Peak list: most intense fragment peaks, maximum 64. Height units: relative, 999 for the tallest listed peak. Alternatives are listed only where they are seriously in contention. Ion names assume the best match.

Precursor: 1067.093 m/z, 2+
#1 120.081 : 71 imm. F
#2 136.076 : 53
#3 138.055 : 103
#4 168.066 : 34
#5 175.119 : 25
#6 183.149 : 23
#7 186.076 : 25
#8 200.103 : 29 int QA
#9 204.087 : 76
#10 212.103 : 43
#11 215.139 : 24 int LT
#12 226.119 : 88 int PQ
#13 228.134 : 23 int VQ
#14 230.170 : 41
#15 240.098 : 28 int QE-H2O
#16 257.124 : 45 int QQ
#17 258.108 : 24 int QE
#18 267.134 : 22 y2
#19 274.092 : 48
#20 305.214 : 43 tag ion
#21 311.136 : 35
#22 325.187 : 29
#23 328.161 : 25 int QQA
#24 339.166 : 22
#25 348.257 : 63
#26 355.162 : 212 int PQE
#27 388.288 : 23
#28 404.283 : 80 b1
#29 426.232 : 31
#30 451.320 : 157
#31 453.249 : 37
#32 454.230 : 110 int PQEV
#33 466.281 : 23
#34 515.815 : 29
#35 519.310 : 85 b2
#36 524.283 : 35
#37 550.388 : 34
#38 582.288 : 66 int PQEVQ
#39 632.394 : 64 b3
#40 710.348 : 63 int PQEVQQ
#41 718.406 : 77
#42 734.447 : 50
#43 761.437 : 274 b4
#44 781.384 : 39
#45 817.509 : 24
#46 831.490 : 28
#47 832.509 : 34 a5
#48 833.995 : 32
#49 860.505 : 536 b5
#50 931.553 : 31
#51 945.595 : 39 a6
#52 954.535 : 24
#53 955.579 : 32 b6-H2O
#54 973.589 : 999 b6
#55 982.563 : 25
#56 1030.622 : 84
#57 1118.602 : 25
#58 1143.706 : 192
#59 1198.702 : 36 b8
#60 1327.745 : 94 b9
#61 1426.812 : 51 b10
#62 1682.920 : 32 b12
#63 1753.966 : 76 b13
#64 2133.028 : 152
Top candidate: (tmtpro)-VDIEVLPQEVQQALTF, 99%
Calculated mass: 2132.1690 Da | Cleavages seen: 12 of 15 | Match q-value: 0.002 | Source protein: MAP kinase-activating death domain protein (Madd, O08873) | Protein positions: 266-281 | Organism: Rattus norvegicus | Specificity: one end was not made by the enzyme

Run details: Species: Rattus norvegicus. Protein digestion was performed with trypsin. Tandem mass spectra were obtained on Q Exactive HF.